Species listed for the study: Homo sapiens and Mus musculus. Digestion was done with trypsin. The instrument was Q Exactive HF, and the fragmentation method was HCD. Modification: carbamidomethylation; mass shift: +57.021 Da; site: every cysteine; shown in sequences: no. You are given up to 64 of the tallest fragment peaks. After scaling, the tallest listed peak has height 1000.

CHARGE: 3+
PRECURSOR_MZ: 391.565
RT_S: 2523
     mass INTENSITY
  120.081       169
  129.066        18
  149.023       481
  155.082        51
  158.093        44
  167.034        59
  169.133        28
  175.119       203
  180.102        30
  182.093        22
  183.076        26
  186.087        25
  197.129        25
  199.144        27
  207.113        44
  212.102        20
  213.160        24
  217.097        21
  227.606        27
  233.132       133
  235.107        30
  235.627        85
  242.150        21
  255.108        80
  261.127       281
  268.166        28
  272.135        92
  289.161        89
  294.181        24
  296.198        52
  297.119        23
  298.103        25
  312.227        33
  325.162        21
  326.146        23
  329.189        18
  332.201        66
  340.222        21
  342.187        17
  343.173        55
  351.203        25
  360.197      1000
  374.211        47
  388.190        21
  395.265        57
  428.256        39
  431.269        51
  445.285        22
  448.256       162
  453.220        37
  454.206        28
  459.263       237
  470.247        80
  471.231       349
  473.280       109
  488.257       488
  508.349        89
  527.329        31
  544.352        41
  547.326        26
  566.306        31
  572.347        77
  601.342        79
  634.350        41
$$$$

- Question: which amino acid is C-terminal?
  Arginine (R)

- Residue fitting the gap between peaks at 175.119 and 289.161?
  The spacing of 114.042 matches asparagine (N), whose residue mass is 114.043.

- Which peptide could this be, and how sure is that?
  M(+15.99)LVVLLQANR, 0.99

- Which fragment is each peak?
  y1-NH3 (158.09); y1 (175.12); int(AN) (186.09); b2-CH4SO (197.13); int(VV) (199.14); int(LV) (213.16); a2 (233.13); int(LQ) (242.15); b2 (261.13); y2-NH3 (272.14); y2 (289.16); b3-CH4SO (296.20); int(LVV) (312.23); a3 (332.20); b3-H2O (342.19); y3-NH3 (343.17); b3 (360.20); b4-CH4SO (395.27); a4 (431.27); b4 (459.26); y4-H2O (470.25); y4-NH3 (471.23); y4 (488.26); b5-CH4SO (508.35); a5 (544.35); b5 (572.35); y5 (601.34)

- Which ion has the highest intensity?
  What appears at m/z 360.197 is b3, namely the first 3 residues (MLV), charge 1+.